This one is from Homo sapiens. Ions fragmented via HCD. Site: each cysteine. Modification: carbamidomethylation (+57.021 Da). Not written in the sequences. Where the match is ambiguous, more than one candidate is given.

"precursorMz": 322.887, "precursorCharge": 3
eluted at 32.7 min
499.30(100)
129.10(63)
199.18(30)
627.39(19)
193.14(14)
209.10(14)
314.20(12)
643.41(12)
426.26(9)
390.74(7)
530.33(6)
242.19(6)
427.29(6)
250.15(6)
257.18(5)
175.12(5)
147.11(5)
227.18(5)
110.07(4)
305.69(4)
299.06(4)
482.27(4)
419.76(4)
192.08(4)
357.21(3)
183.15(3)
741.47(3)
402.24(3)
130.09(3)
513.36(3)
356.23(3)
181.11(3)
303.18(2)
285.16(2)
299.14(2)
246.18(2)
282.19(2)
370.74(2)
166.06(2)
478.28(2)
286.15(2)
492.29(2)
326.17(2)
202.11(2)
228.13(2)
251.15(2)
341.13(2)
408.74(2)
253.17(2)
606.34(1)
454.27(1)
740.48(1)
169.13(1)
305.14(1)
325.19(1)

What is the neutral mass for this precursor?
First m/z − 1.00728, then × 3: 965.639 Da.

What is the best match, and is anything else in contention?
LLIKPVQR (99%)

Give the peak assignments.
175.12 (y1), 303.18 (y2), 402.24 (y3), 499.30 (y4), 250.15 (y4 2+), 627.39 (y5), 314.20 (y5 2+), 740.48 (y6), 370.74 (y6 2+), 427.29 (y7 2+), 227.18 (b2), 286.15 (y2-NH3), 482.27 (y4-NH3), 305.69 (y5-NH3 2+), 199.18 (a2), 228.13 (int VQ), 242.19 (int IK), 325.19 (int PVQ)

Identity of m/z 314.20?
The peak at m/z 314.20 is the ion y5 2+, which here means the last 5 residues (KPVQR), charge 2+.

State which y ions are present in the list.
y1, y2, y3, y4, y5, y6 and y7.

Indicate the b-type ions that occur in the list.
b2.

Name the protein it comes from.
Rho guanine nucleotide exchange factor 25 (ARHGEF25, Q86VW2), residues 287 to 294 (other genes whose proteins hold it: 1).